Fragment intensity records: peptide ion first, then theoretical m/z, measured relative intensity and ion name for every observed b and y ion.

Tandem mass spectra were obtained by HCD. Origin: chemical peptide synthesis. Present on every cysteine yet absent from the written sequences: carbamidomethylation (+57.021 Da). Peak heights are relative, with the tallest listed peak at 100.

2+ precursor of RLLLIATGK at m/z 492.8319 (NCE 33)
147.113 / 57 "y1"
204.134 / 89 "y2"
305.182 / 54 "y3"
305.226 / 4 "b5(2+)"
340.745 / 5 "b6(2+)"
376.219 / 30 "y4"
383.277 / 8 "b3"
489.303 / 9 "y5"
496.361 / 65 "b4"
602.387 / 4 "y6"
609.445 / 85 "b5"
680.482 / 100 "b6"
715.471 / 4 "y7"
781.529 / 48 "b7"
828.555 / 4 "y8"
838.551 / 43 "b8"

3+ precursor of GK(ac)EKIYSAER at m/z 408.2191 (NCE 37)
175.119 / 64 "y1"
228.134 / 43 "b2"
304.162 / 15 "y2"
357.177 / 22 "b3"
375.199 / 30 "y3"
462.231 / 100 "y4"
485.272 / 4 "b4"
598.356 / 25 "b5"
625.294 / 61 "y5"
738.378 / 28 "y6"

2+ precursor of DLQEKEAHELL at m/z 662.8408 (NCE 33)
132.102 / 14 "y1"
229.118 / 39 "b2"
245.186 / 20 "y2"
357.177 / 22 "b3"
374.229 / 2 "y3"
476.230 / 91 "b8(2+)"
486.219 / 11 "b4"
511.287 / 15 "y4"
540.751 / 100 "b9(2+)"
548.785 / 5 "y9(2+)"
582.325 / 7 "y5"
597.293 / 14 "b10(2+)"
605.327 / 3 "y10(2+)"
614.314 / 2 "b5"
711.367 / 5 "y6"
743.357 / 9 "b6"
814.394 / 29 "b7"
839.462 / 12 "y7"
951.453 / 15 "b8"
968.505 / 12 "y8"
1080.496 / 9 "b9"
1096.563 / 4 "y9"

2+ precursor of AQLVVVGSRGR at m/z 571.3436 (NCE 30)
175.119 / 74 "y1"
200.103 / 100 "b2"
232.140 / 11 "y2"
313.187 / 86 "b3"
365.720 / 27 "y7(2+)"
412.255 / 39 "b4"
415.254 / 12 "y8(2+)"
471.796 / 36 "y9(2+)"
475.274 / 11 "y4"
511.324 / 22 "b5"
532.295 / 40 "y5"
535.825 / 18 "y10(2+)"
610.392 / 8 "b6"
631.363 / 42 "y6"
730.432 / 50 "y7"
829.500 / 26 "y8"
910.547 / 10 "b9"
942.584 / 20 "y9"

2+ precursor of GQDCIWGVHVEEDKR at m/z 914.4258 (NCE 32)
175.119 / 30 "y1"
186.087 / 15 "b2"
301.114 / 17 "b3"
303.214 / 100 "y2"
418.241 / 6 "y3"
461.145 / 18 "b4"
547.283 / 8 "y4"
574.229 / 8 "b5"
627.815 / 15 "y10(2+)"
676.326 / 23 "y5"
764.372 / 9 "y12(2+)"
775.394 / 21 "y6"
817.330 / 5 "b7"
821.886 / 6 "y13(2+)"
912.453 / 61 "y7"
916.398 / 7 "b8"
1011.522 / 13 "y8"
1053.457 / 10 "b9"
1068.543 / 73 "y9"
1152.526 / 7 "b10"
1254.623 / 70 "y10"
1525.638 / 6 "b13"

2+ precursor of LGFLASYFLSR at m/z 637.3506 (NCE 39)
171.113 / 12 "b2"
175.119 / 16 "y1"
262.151 / 7 "y2"
318.181 / 36 "b3"
375.235 / 7 "y3"
522.303 / 14 "y4"
685.367 / 16 "y5"
772.399 / 62 "y6"
843.436 / 100 "y7"
956.520 / 40 "y8"
1103.588 / 7 "y9"
1160.610 / 21 "y10"

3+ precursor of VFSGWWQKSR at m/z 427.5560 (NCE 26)
175.119 / 3 "y1"
247.144 / 9 "b2"
262.151 / 5 "y2"
352.696 / 5 "y5(2+)"
390.246 / 8 "y3"
445.735 / 10 "y6(2+)"
474.246 / 13 "y7(2+)"
517.762 / 100 "y8(2+)"
591.296 / 54 "y9(2+)"
704.384 / 23 "y5"
890.463 / 3 "y6"
947.485 / 3 "y7"
1034.517 / 2 "y8"

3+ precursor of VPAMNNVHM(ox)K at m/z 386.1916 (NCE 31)
147.113 / 13 "y1"
197.128 / 17 "b2"
216.107 / 8 "y3(2+)"
265.641 / 6 "y4(2+)"
268.166 / 4 "b3"
294.148 / 59 "y2"
322.663 / 5 "y5(2+)"
379.684 / 9 "y6(2+)"
431.207 / 100 "y3"
432.213 / 20 "b8(2+)"
445.205 / 28 "y7(2+)"
480.723 / 36 "y8(2+)"
513.249 / 3 "b5"
530.276 / 19 "y4"
627.292 / 22 "b6"
644.318 / 21 "y5"
758.361 / 40 "y6"
889.402 / 19 "y7"
960.439 / 15 "y8"

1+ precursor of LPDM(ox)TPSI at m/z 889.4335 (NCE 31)
211.144 / 11 "b2"
219.134 / 7 "y2"
316.187 / 73 "y3"
326.171 / 27 "b3"
417.234 / 21 "y4"
473.206 / 43 "b4"
574.254 / 100 "b5"
758.339 / 17 "b7"
776.349 / 50 "y7"